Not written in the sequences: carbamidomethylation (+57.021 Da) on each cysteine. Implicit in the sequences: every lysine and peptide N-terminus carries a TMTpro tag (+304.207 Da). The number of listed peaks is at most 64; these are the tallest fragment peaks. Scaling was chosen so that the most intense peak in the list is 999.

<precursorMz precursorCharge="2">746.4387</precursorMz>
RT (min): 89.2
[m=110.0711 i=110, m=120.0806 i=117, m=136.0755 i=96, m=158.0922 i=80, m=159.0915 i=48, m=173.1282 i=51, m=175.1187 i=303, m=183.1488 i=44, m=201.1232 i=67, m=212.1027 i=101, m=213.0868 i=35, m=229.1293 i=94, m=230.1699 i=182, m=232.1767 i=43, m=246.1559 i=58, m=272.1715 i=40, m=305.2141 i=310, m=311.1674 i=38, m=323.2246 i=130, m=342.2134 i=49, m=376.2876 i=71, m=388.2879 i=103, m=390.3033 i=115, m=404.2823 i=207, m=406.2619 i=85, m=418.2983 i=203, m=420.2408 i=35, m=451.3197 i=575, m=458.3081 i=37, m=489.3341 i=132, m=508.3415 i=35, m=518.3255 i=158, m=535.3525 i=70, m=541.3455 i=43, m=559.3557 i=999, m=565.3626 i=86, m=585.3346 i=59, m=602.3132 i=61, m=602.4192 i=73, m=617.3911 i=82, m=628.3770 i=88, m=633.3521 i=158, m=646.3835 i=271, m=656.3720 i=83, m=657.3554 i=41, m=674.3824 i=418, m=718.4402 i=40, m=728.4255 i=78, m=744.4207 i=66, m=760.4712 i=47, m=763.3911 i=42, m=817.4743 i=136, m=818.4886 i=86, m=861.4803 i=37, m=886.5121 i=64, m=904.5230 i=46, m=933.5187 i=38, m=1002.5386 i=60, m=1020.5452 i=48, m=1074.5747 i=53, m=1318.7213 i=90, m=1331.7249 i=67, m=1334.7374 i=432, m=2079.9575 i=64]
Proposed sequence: IALTDN[Deamidated]SLIAR
Probability correct: 99%
Also possible: none close
Modified residues: deamidation on N6
Formula: C59[13C]7H115N15[15N]2O21
Monoisotopic mass: 1490.8629 Da
Backbone bonds with an ion: 8 of 10
Source protein: Large ribosomal subunit protein uL30 (Rpl7, P14148)
Residues: 189-199
Organism: Mus musculus
Observed mass: 1490.863 Da
What each peak is: 158.0922 y1-NH3; 175.1187 y1; 229.1293 y2-NH3; 246.1559 y2; 305.2141 intact tag; 342.2134 y3-NH3; 390.3033 a1; 418.2983 b1; 489.3341 b2; 541.3455 y5-H2O; 559.3557 y5; 602.4192 b3; 656.3720 y6-H2O; 657.3554 y6-NH3; 674.3824 y6; 818.4886 b5; 933.5187 b6; 1002.5386 b7-H2O; 1020.5452 b7; 1074.5747 y10

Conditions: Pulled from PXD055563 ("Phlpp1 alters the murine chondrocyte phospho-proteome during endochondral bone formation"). Species of origin: Mus musculus. Conditions of this sample: material: chondrocytes; extract: total protein (unenriched); fraction: 05. The proteins were cleaved with trypsin. Spectra from Orbitrap Fusion Lumos.